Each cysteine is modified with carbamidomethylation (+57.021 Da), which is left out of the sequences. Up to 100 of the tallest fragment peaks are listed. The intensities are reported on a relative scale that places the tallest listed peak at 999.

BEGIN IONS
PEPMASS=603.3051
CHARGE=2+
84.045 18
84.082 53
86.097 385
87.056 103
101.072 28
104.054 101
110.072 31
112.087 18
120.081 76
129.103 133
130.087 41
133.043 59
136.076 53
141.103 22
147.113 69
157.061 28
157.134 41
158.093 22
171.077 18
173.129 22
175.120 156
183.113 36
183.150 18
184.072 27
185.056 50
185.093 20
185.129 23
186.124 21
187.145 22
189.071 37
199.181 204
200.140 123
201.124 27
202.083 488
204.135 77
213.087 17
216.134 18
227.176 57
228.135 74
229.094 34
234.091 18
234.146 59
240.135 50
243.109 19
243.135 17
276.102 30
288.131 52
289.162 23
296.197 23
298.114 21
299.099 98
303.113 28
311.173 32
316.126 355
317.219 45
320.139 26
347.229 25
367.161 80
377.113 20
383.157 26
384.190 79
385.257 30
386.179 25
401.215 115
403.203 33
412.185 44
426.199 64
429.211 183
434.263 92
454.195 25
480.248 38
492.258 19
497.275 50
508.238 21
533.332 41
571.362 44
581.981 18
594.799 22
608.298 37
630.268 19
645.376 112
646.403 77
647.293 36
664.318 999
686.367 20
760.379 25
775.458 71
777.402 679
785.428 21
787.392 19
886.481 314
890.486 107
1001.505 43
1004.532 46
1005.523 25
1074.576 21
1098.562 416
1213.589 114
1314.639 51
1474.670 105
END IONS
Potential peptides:
#1 SNNLIGGFNNR, 99%
Modifications: none | Error: +0.6 ppm | Matched intensity: 57% | Cleavages seen: 7 of 10 | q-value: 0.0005 | Protein's organism: Sordaria macrospora
Interpreted peaks: 86.097 -> immonium L/I | 87.056 -> immonium N | 112.087 -> immonium R-NH3 | 120.081 -> immonium F | 158.093 -> y(1)-NH3 | 175.120 -> y(1) | 184.072 -> b(2)-H2O | 185.056 -> b(2)-NH3 | 199.181 -> int(LI-CO) | 200.140 -> int(NL-CO) | 202.083 -> b(2) | 227.176 -> int(LI) | 228.135 -> int(NL) | 229.094 -> int(NN) | 288.131 -> a(3) | 289.162 -> y(2) | 298.114 -> b(3)-H2O | 299.099 -> b(3)-NH3 | 316.126 -> b(3) | 386.179 -> y(3)-NH3 | 401.215 -> a(4) | 403.203 -> y(3) | 412.185 -> b(4)-NH3 | 429.211 -> b(4) | 594.799 -> precursor-NH3(2+) | 647.293 -> y(6)-NH3 | 664.318 -> y(6) | 760.379 -> y(7)-NH3 | 777.402 -> y(7) | 890.486 -> y(8) | 1004.532 -> y(9)

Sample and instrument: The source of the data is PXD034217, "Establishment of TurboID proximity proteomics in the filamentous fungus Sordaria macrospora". In terms of species, the sample is from Sordaria macrospora. The study establishes TurboID-based proximity labeling (BioID) in the filamentous fungus Sordaria macrospora, using the STRIPAK complex interactor SCI1 as bait. Four biological replicates of a deletion strain complemented with SCI1-TurboID and four of a control strain expressing free TurboID were biotin-boosted, and biotinylated proteins were affinity-enriched and quantified label-free. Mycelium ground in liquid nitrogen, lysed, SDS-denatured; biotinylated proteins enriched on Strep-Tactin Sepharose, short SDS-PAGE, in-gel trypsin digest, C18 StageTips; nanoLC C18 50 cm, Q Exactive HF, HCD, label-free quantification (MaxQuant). Sample conditions: material: mycelium; medium: Sordaria Westergaard's medium with 50 nM biotin and 40 mg/L arginine; time: 4 days growth; treatment: biotin boost 10 µM, 30 min; extract: biotin affinity purification (Strep-Tactin). The peptides result from digestion with trypsin. Instrument used: Q Exactive HF. Multiply charged fragments may be listed at their singly charged m/z, since the data were charge-deconvoluted.